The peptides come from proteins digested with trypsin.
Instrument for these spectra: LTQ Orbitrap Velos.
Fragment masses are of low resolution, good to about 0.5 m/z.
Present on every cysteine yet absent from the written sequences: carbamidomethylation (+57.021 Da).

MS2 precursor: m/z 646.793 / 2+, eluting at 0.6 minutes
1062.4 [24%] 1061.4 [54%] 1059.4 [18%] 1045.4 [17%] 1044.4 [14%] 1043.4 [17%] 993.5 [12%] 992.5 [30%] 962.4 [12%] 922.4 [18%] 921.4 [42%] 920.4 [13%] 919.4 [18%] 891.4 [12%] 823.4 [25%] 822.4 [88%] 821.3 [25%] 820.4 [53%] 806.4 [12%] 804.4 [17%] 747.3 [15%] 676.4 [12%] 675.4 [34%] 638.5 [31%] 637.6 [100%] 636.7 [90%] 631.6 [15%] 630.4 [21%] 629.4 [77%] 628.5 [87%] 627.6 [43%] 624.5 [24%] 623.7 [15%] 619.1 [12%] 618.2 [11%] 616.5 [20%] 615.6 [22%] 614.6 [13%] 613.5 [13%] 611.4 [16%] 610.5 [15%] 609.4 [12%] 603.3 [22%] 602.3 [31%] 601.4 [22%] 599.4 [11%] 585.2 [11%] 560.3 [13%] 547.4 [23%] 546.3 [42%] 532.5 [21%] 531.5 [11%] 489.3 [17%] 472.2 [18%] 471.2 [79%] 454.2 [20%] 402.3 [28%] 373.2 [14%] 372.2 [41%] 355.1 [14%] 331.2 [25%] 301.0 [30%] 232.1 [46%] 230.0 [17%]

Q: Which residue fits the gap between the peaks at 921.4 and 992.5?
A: The interval measures 71.1 and matches alanine (A), residue mass 71.0.

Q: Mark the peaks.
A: 637.6 -> prec-18^2+, 822.4 -> y8, 471.2 -> b5, 1061.4 -> b11, 232.1 -> y2, 921.4 -> y9, 546.3 -> y6, 372.2 -> b4, 675.4 -> y7, 301.0 -> b3, 992.5 -> y10, 402.3 -> y4, 823.4 -> y8 isotope, 331.2 -> y3, 1062.4 -> b11 isotope, 532.5 -> y11^2+, 454.2 -> b5-17, 922.4 -> y9 isotope, 1043.4 -> b11-18, 230.0 -> b2, 489.3 -> y5, 804.4 -> b8 or y8-18, 747.3 -> b7, 355.1 -> b4-17, 373.2 -> b4 isotope, 993.5 -> y10 isotope, 891.4 -> b9, 676.4 -> y7 isotope, 962.4 -> b10, 618.2 -> b6

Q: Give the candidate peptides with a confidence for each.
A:
  DNAAVM(+15.99)EGSAVGR (99%)

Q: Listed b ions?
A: b2, b3, b4, b5, b6, b7, b9, b10 and b11.

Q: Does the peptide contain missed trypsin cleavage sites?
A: No site was missed.